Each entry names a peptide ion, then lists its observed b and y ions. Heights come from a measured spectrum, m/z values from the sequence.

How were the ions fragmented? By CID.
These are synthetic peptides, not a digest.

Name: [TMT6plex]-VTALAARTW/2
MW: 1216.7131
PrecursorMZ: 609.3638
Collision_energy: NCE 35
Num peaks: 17
205.0972 5 y1
306.1448 12 y2
329.2386 39 b1
430.2863 18 b2
445.2481 9 y8^2+
456.7950 100 b7^2+
462.2459 4 y3
501.3234 32 b3
507.3189 30 b8^2+
533.2831 7 y4
604.3202 9 y5
614.4075 21 b4
685.4446 47 b5
717.4042 19 y6
756.4817 28 b6
788.4413 25 y7
889.4890 98 y8

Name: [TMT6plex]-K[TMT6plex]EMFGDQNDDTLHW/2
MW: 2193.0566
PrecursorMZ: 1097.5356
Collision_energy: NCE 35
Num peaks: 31
342.1561 8 y2
455.2401 2 y3
556.2878 6 y4
587.4281 7 b1
647.8469 2 b7^2+
671.3148 8 y5
704.8684 3 b8^2+
716.4707 9 b2
762.3818 22 b9^2+
786.3417 2 y6
819.8953 30 b10^2+
847.5112 8 b3
870.4192 36 b11^2+
900.3846 3 y7
926.9612 37 b12^2+
994.5796 13 b4
995.4907 100 b13^2+
1028.4432 9 y8
1051.6011 5 b5
1143.4701 2 y9
1166.6281 70 b6
1200.4916 4 y10
1294.6865 6 b7
1347.5601 4 y11
1408.7295 5 b8
1478.6005 4 y12
1523.7565 22 b9
1607.6431 2 y13
1638.7834 20 b10
1739.8311 5 b11
1852.9152 19 b12

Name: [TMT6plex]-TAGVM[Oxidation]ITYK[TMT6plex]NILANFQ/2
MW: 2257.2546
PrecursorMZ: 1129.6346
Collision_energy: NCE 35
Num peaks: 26
402.2550 8 b2
459.2765 8 b3
558.3448 18 b4
705.3802 11 b5
720.4203 8 b9^2+
777.4417 32 b10^2+
818.4644 11 b6
819.4359 13 y7
833.9838 53 b11^2+
890.5258 79 b12^2+
919.5120 11 b7
926.0444 74 b13^2+
929.0107 3 y14^2+
964.5293 3 y15^2+
983.0658 100 b14^2+
1056.6000 79 b15^2+
1082.5753 5 b8
1176.6938 11 y8
1339.7572 13 y9
1439.8333 11 b9
1440.8048 18 y10
1553.8762 11 b10
1666.9602 5 b11
1700.9243 5 y12
1851.0814 5 b13
1857.0142 3 y14

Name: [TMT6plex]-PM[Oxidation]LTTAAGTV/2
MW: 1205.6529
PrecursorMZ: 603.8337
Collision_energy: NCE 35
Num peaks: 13
219.1339 17 y2
276.1554 17 y3
347.1925 17 y4
418.2296 17 y5
474.2584 17 b2
519.2773 17 y6
587.3424 42 b3
688.3901 17 b4
733.4091 33 y8
789.4378 25 b5
860.4749 58 b6
931.5120 100 b7
988.5335 33 b8

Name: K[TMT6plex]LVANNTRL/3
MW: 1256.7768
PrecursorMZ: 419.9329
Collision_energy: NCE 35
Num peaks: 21
132.1019 3 y1
236.1783 1 b2^2+
285.7125 37 b3^2+
288.2030 3 y2
309.1719 15 y5^2+
321.2310 37 b4^2+
344.6905 57 y6^2+
378.2525 21 b5^2+
389.2507 20 y3
394.2247 29 y7^2+
435.2740 21 b6^2+
450.7667 1 y8^2+
471.3492 100 b2
485.7978 6 b7^2+
503.2936 21 y4
563.8483 22 b8^2+
570.4177 64 b3
617.3365 37 y5
641.4548 12 b4
688.3737 41 y6
787.4421 1 y7

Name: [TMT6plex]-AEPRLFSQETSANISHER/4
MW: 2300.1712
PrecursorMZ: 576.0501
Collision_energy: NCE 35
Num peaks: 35
264.6299 1 y4^2+
301.2073 1 b1
304.1616 1 y2
305.1544 1 y8^3+
321.1719 1 y5^2+
378.1934 2 y6^2+
413.7119 2 y7^2+
430.2499 29 b2
441.2205 5 y3
457.2279 2 y8^2+
472.2818 3 b6^2+
507.7518 2 y9^2+
515.7978 3 b7^2+
527.3027 1 b3
528.2525 21 y4
540.2655 1 y14^3+
579.8271 3 b8^2+
592.2992 3 y15^3+
624.6501 100 y16^3+
636.3024 1 y11^2+
641.3365 5 y5
644.3484 14 b9^2+
666.6796 1 b16^3+
667.6643 2 y17^3+
694.8722 8 b10^2+
709.6938 5 b17^3+
738.3882 12 b11^2+
755.3795 8 y6
773.9068 12 b12^2+
809.8947 1 y14^2+
826.4166 2 y7
830.9282 29 b13^2+
887.4703 2 b14^2+
913.4486 2 y8
930.9863 1 b15^2+

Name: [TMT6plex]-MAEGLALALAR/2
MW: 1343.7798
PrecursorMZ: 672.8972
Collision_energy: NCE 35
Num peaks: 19
246.1561 2 y2
359.2401 4 y3
361.2107 45 b1
430.2773 9 y4
432.2478 25 b2
543.3613 13 y5
561.2904 57 b3
614.3984 23 y6
618.3119 24 b4
727.4825 10 y7
731.3959 37 b5
784.5040 84 y8
802.4330 92 b6
913.5466 45 y9
915.5171 43 b7
984.5837 100 y10
986.5542 62 b8
1099.6383 28 b9
1170.6754 23 b10

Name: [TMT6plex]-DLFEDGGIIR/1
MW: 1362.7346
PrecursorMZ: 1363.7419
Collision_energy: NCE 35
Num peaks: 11
458.3085 2 y4
515.3300 48 y5
605.3496 2 b3
630.3569 8 y6
734.3922 3 b4
849.4192 15 b5
906.4680 4 y8
963.4621 10 b7
1019.5520 100 y9
1076.5461 19 b8
1189.6302 24 b9

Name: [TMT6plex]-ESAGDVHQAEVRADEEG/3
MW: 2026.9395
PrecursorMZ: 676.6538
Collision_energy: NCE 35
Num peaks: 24
449.1514 3 y4
463.2325 26 b7^2+
517.2819 2 b3
527.2618 43 b8^2+
552.2518 2 y10^2+
562.7803 14 b9^2+
574.3034 2 b4
620.7812 28 y11^2+
627.3016 21 b10^2+
670.3155 31 y12^2+
689.3303 100 b5
754.8864 5 b12^2+
756.3397 2 y14^2+
775.3581 12 y7
788.3987 28 b6
790.4050 7 b13^2+
791.8582 2 y15^2+
847.9184 12 b14^2+
904.4007 12 y8
912.4397 12 b15^2+
925.4577 5 b7
975.4378 26 y9
976.9610 5 b16^2+
1103.4963 26 y10

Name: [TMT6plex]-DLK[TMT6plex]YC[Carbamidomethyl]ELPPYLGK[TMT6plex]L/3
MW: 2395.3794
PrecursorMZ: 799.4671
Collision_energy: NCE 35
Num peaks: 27
345.1971 5 b1
408.2732 2 b3^2+
458.2812 2 b2
460.2943 5 y6^2+
489.3598 5 y2
508.8207 67 y7^2+
546.3813 20 y3
569.8202 7 b5^2+
634.3415 100 b6^2+
659.4653 14 y4
690.8835 84 b7^2+
709.8994 1 y10^2+
739.4099 16 b8^2+
815.5391 1 b3
822.5287 8 y5
869.4680 8 b10^2+
919.5814 29 y6
926.0099 4 b11^2+
954.5207 2 b12^2+
970.0600 1 y12^2+
978.6024 2 b4
1016.6342 72 y7
1026.6021 8 y13^2+
1129.7183 6 y8
1258.7609 1 y9
1267.6757 7 b6
1380.7598 26 b7

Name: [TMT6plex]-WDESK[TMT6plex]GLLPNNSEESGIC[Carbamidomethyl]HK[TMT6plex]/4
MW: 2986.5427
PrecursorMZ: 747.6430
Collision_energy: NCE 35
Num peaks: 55
257.1710 2 y2^2+
310.8391 3 y6^3+
337.1863 3 y3^2+
376.2757 26 y1
393.7283 2 y4^2+
396.8675 1 y8^3+
416.2495 2 b1
422.2390 6 y5^2+
425.8782 2 y9^3+
463.8925 1 y10^3+
465.7551 12 y6^2+
501.9068 2 y11^3+
513.3347 22 y2
530.2764 5 y7^2+
531.2765 10 b2
534.2578 7 y12^3+
552.8081 9 b5^2+
571.9525 5 y13^3+
581.3188 6 b6^2+
594.7977 6 y8^2+
609.6471 3 y14^3+
628.6543 6 y15^3+
637.8609 30 b7^2+
660.3190 9 b3
673.3653 40 y3
694.4030 100 b8^2+
695.3351 26 y10^2+
752.3566 1 y11^2+
776.7509 9 y17^3+
786.4493 7 y4
799.9507 5 b10^2+
800.8830 19 y12^2+
819.7651 19 y18^3+
843.4708 12 y5
856.9722 15 b11^2+
858.1074 12 y19^3+
871.4320 6 b19^3+
900.4882 10 b12^2+
913.9670 6 y14^2+
930.5029 9 y6
942.4778 5 y15^2+
965.0095 17 b13^2+
1029.5309 20 b14^2+
1059.5454 6 y7
1073.0469 5 b15^2+
1101.5576 26 b16^2+
1158.0996 6 b17^2+
1188.5880 2 y8
1229.1440 1 y18^2+
1238.1150 3 b18^2+
1274.7145 2 b7
1275.6201 1 y9
1306.6444 1 b19^2+
1387.7986 5 b8
1389.6630 2 y10

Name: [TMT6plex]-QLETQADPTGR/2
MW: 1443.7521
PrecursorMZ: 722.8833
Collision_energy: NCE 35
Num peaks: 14
273.1375 2 y5^2+
358.2288 5 b1
430.2408 80 y4
471.3128 3 b2
600.3555 8 b3
616.3049 4 y6
701.4031 5 b4
829.4617 3 b5
845.4112 5 y8
900.4988 4 b6
974.4537 3 y9
1015.5258 100 b7
1087.5378 5 y10
1270.6477 2 b10